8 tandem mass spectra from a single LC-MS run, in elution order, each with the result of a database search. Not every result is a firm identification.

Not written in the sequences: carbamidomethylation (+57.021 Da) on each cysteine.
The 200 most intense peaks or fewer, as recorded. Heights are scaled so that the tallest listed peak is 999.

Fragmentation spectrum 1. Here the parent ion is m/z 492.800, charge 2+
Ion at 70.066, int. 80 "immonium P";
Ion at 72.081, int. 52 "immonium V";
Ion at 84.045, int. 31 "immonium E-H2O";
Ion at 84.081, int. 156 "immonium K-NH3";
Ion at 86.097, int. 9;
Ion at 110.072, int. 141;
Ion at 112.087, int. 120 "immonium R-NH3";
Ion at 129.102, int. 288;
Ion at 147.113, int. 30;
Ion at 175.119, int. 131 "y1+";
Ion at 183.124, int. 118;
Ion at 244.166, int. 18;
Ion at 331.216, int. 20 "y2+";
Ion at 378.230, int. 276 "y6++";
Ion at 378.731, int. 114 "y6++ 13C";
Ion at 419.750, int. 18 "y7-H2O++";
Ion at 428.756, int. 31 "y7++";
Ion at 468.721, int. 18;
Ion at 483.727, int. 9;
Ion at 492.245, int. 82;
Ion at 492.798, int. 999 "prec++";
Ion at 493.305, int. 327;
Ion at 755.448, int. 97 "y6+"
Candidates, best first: {"KTPVVERR": "80%"}

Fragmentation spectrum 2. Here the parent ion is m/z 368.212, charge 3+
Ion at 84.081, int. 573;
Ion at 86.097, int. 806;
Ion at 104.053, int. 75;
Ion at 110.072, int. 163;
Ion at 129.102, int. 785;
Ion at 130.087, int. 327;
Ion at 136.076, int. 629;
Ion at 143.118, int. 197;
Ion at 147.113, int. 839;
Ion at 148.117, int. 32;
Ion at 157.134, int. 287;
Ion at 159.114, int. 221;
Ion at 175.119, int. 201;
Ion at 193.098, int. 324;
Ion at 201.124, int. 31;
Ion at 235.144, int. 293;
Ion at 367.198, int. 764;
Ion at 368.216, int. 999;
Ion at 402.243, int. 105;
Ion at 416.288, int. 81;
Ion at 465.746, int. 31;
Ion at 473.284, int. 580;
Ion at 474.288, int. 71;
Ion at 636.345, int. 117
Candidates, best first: none found

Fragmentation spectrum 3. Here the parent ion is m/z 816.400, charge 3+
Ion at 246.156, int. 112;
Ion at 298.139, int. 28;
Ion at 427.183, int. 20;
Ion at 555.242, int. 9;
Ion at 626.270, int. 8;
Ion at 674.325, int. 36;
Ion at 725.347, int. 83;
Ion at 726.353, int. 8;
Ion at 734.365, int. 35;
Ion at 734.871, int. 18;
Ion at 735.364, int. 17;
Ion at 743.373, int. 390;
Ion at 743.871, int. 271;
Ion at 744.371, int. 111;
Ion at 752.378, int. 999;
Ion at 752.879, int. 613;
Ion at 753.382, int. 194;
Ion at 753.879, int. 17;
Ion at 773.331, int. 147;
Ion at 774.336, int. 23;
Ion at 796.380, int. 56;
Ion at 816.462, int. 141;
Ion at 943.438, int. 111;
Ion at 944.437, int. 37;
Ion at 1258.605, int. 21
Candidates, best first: unassigned

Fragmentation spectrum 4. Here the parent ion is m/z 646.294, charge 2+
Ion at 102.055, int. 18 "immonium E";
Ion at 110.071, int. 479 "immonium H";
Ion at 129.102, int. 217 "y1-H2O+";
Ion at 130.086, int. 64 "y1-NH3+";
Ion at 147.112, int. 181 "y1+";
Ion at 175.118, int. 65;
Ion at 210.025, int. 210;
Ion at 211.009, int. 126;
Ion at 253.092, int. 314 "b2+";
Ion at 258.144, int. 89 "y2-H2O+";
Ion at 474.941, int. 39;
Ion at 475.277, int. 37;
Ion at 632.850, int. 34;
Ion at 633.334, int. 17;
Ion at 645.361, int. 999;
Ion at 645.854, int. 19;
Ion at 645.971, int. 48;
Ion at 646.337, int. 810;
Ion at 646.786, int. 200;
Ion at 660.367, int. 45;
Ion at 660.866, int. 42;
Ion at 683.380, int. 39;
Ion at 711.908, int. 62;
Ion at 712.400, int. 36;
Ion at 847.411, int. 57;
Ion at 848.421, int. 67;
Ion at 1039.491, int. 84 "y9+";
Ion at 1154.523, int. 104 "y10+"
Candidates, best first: {"HDFSDLTEAEK": "90%"}

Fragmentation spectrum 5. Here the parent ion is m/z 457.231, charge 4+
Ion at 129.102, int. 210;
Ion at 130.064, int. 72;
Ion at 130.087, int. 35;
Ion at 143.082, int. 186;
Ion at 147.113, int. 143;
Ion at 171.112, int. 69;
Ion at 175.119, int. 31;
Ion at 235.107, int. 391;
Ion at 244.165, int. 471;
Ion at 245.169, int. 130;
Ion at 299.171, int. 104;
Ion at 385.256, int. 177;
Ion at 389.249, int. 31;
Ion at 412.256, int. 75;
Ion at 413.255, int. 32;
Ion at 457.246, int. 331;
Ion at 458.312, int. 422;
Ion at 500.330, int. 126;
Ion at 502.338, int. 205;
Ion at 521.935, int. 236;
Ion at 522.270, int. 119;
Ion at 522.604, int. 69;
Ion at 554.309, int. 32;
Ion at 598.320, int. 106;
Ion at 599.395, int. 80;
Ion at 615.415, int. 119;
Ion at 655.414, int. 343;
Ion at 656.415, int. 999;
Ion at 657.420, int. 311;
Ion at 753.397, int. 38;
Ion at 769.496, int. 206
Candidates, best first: none found

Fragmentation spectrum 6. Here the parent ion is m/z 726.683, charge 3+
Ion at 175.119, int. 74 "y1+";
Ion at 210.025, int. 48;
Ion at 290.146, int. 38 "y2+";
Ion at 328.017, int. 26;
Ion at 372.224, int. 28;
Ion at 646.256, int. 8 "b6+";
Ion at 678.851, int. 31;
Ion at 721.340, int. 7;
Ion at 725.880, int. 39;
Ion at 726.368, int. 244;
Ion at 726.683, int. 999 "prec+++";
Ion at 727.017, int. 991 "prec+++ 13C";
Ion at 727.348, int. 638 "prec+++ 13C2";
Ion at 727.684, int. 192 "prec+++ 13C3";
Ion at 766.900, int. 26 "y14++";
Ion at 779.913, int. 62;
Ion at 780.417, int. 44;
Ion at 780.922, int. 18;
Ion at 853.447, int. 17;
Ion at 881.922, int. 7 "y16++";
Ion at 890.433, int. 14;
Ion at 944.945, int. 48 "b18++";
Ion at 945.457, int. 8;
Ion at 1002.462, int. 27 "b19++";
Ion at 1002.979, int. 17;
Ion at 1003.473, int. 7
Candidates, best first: {"AMGRDDFSRIPNGTAGIEDR": "60%"}

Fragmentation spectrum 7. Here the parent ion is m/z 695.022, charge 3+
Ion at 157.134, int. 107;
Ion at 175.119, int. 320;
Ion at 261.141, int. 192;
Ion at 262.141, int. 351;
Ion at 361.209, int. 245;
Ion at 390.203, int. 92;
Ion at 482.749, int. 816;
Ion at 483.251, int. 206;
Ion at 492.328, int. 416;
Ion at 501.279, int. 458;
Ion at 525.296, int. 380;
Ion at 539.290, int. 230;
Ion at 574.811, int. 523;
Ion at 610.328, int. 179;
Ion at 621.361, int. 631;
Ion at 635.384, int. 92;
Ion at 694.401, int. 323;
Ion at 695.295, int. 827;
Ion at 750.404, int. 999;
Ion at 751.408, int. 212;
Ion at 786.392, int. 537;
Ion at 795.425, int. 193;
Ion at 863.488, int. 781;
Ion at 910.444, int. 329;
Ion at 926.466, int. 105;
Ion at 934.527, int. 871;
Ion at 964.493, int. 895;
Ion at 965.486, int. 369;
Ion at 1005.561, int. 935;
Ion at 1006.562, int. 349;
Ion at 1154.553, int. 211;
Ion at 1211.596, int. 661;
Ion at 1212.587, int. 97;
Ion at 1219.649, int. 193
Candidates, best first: unknown
Seems to contain ions of: KLLHPMDEIAAIEFLVDK/3 at m/z 694.72, with y2+ 262.141, y3+ 361.209, b4+ 492.328, y5+ 621.361, y6+ 750.404, y7+ 863.488, y8+ 934.527, b8+ 964.493, y9+ 1005.561, b11+ 1219.649

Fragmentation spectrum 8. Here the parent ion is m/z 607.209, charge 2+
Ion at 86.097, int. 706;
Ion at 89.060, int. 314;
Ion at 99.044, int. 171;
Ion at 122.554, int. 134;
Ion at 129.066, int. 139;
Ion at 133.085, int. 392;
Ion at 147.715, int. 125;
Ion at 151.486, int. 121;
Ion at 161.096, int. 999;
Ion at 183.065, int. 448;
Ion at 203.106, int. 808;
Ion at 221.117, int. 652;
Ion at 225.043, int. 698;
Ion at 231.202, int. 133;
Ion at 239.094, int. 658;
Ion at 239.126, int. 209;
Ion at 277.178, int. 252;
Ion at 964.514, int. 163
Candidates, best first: unknown

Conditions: The sample originates from Pseudomonas putida KT2440. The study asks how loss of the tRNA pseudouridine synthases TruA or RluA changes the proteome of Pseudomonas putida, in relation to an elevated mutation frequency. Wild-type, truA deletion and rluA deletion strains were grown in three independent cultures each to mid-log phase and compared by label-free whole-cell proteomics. Proteins were cut into peptides with trypsin. Spectrometer: LTQ Orbitrap XL.